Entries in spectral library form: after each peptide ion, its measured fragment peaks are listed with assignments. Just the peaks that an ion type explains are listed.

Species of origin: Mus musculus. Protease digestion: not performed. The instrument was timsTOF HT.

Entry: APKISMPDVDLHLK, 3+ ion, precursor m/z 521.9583
936.5107; 62 y8
840.4313; 38 b8
839.4619; 32 y7
724.4352; 33 y6
677.3257; 25 int PDVDLH
628.3543; 93 b6
625.3655; 84 y5
510.3437; 79 y4
497.3025; 51 b5
479.2942; 62 b5-H2O
470.2465; 20 b9²⁺
468.7604; 100 y8²⁺
427.1814; 28 int PDVD
410.2807; 20 b4
397.2536; 54 y3
366.1790; 28 int DLH
362.7162; 19 y6²⁺
297.1896; 20 b3
Confidence: confident, 99%